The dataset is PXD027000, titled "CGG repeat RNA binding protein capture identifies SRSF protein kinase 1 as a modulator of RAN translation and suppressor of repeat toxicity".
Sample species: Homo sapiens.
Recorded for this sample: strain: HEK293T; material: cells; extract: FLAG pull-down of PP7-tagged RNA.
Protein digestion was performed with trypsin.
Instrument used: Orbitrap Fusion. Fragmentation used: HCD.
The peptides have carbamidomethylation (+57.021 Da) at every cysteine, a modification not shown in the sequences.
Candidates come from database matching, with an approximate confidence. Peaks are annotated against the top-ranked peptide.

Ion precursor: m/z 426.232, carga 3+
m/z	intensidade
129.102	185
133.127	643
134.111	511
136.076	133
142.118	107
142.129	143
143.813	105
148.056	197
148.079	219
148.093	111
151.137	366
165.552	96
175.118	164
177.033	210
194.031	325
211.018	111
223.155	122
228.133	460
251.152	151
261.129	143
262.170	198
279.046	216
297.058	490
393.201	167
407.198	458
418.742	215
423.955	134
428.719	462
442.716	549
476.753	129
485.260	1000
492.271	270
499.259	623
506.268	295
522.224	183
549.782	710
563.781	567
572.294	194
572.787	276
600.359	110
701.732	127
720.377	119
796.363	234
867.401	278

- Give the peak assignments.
  y1 (151.137), b3 (407.198), b4 (522.224), b7++ (442.716), b8++ (499.259), b9++ (563.781), y1-H2O (133.127), y1-NH3 (134.111), y2-H2O (262.170), b2-NH3 (261.129), b6-NH3 (796.363), b7-NH3 (867.401)

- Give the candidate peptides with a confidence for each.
  DR[Label:13C(6)]EDR[Label:13C(6)]EALEK[Label:2H(4)], 0.99

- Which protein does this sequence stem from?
  Microfibrillar-associated protein 1 (MFAP1, P55081), residues 290 to 299.

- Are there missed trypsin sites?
  Missed cleavages: none.